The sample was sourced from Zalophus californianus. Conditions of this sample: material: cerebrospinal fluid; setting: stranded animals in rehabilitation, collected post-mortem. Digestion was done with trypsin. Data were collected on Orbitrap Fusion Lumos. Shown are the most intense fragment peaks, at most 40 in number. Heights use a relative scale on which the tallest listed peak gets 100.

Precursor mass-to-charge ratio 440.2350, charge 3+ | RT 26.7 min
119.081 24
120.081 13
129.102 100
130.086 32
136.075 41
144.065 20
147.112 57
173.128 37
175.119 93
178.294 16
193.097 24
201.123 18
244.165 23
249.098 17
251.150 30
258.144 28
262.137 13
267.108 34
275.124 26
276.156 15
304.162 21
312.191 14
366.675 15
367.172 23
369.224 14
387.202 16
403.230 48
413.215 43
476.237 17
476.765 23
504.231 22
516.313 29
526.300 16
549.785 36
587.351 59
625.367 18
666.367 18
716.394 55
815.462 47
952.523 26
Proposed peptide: TQHHVEALVER
Confidence: very strong, 99%
Modified residues: none; Calculated mass: 1317.6789 Da; Mass error: +3.2 ppm; Explained intensity: 39%; Protein match: Large ribosomal subunit protein uL18m (MRPL18, A0A6J2DN70)
Assigned peaks: {"y1": 175.119, "y2": 304.162, "b6(2+)": 366.675, "b3": 367.172, "y3": 403.230, "a4": 476.237, "y8(2+)": 476.765, "b4": 504.231, "y4": 516.313, "y5": 587.351, "y6": 716.394, "y7": 815.462, "y8": 952.523}